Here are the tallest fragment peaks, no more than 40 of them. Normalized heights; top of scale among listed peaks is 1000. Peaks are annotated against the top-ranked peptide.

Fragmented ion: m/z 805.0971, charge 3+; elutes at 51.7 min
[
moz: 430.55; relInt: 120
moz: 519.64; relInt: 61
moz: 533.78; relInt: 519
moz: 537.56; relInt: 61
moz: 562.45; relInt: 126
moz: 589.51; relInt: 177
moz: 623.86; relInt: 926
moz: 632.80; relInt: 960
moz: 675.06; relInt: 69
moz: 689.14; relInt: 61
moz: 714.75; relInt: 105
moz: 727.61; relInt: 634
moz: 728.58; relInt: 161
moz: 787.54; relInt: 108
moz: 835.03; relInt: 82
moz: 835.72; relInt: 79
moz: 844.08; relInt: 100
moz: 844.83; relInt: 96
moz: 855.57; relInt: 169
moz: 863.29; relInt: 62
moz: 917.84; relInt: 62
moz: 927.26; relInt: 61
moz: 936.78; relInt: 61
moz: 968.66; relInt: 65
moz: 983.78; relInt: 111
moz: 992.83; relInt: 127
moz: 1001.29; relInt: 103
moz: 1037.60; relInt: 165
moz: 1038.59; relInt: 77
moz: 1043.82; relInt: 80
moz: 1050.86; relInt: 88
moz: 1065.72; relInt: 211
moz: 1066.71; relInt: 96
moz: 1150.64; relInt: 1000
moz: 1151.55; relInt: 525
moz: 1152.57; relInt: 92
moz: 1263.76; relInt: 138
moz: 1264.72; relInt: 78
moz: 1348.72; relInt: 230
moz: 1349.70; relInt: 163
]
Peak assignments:
b9++	519.64
y10++	533.78
b5	562.45
y12++	632.80
b12++	675.06
y13++	689.14
b13-H2O++	714.75
y7	727.61
y7 isotope	728.58
b7	787.54
b15-H2O++	835.03
b15++	844.08
y8	855.57
y17-H2O++	917.84
y9	968.66
b18++	992.83
b9	1037.60
b9 isotope	1038.59
y10	1065.72
y10 isotope	1066.71
b10	1150.64
b10 isotope	1151.55
y12	1263.76
y12 isotope	1264.72
b12	1348.72
b12 isotope	1349.70
Candidates:
1) DADFIKPSYIPTPIQPSITPGR: 90%
Modifications: none
Elemental formula: C111H173N27O33
Calculated monoisotopic mass: 2412.2689 Da
Matched intensity: 74%
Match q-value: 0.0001
Protein match: Uncharacterized protein (CHLRE_06g273550v5, A8HVK7)
Protein positions: 44-65
Neutral mass: 2412.269 Da

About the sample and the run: The sample was taken from Chlamydomonas reinhardtii. Recorded for this sample: run type: fraction series; material: whole cells; fraction: 50. The digestion used trypsin. The experiment used CID for fragmentation. Low-resolution MS/MS; allow 0.5 m/z on fragment masses.